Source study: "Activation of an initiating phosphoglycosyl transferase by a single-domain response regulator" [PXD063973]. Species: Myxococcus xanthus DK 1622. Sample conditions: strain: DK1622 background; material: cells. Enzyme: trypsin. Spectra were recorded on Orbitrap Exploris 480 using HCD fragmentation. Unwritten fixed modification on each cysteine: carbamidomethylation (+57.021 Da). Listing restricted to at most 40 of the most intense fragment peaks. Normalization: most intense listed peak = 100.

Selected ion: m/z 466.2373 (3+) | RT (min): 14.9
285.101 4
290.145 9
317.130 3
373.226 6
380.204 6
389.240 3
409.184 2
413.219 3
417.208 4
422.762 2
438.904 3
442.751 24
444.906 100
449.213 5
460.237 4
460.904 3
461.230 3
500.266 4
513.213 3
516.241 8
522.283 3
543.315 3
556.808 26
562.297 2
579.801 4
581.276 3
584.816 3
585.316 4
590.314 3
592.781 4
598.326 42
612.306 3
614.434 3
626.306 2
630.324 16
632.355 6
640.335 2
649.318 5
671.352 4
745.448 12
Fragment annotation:
290.145 y2 +DR
516.241 y4 +PE
442.751 y7 2+ +LVR
500.266 y8 2+ +D
556.808 y9 2+ +L
630.324 y10 2+ +M[+15.9949]
285.101 b2 +HM[+15.9949]
513.213 b4 +LD
598.326 y10-CH4SO 2+
449.213 b4-CH4SO
562.297 b5-CH4SO
444.906 p-CH4SO 3+
460.237 p-H2O 3+
Hits:
1. HM[+15.9949]LDLVRPEDR (0.99)
Modified residues: oxidation on M2; Molecular formula: C58H97N19O19S; Calculated monoisotopic mass: 1395.6929 Da; Mass error: -2.0 ppm; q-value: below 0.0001; Residues the ladder does not order: L5-R7, P8-E9, D10-R11